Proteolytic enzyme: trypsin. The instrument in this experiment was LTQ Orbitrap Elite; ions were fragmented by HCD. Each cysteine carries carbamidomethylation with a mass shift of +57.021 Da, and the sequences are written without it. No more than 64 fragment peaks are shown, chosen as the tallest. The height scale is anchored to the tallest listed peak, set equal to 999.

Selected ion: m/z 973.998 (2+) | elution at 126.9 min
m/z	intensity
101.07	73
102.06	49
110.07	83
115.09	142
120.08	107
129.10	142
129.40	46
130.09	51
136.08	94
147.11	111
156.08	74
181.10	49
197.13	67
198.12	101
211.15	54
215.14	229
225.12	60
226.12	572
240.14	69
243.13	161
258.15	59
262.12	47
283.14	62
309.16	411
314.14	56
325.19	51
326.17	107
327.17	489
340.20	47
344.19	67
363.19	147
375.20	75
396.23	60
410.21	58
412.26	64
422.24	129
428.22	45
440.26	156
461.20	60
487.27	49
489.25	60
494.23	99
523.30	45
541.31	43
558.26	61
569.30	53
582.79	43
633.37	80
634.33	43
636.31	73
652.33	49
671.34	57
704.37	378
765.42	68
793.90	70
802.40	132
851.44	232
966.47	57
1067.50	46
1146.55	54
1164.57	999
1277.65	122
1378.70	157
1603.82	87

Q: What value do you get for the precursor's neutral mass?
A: With 1.00728 as the proton mass, (m/z − 1.00728) × 2 = 1945.981 Da.

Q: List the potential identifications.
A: ELTPQTLPTDFPLMSEK
Conf.: confident
Also possible: none found

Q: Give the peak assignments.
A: 101.07 [Q immonium] | 102.06 [a_1+] | 120.08 [F immonium] | 129.10 [y_1-H2O+] | 130.09 [y_1-NH3+] | 147.11 [y_1+] | 198.12 [internal PQ-CO] | 211.15 [internal LP] | 215.14 [a_2+] | 225.12 [b_2-H2O+] | 226.12 [internal PQ] | 243.13 [b_2+] | 258.15 [y_2-H2O+] | 309.16 [internal TPQ-H2O] | 314.14 [internal PTD] | 326.17 [b_3-H2O+] | 327.17 [internal TPQ] | 344.19 [b_3+] | 363.19 [y_3+] | 428.22 [internal TPQT] | 440.26 [internal LTPQ] | 461.20 [internal PTDF] | 489.25 [internal FPLM] | 494.23 [y_4+] | 558.26 [internal PTDFP] | 569.30 [b_5+] | 582.79 [y_10++] | 652.33 [b_6-H2O+] | 671.34 [internal PTDFPL] | 704.37 [y_6+] | 765.42 [b_7-H2O+] | 793.90 [y_14-NH3++] | 802.40 [y_14++] | 851.44 [y_7+] | 966.47 [y_8+] | 1146.55 [y_10-H2O+] | 1164.57 [y_10+] | 1277.65 [y_11+] | 1378.70 [y_12+] | 1603.82 [y_14+]

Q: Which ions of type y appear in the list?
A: y1, y3, y4, y6, y7, y8, y10, y11, y12 and y14.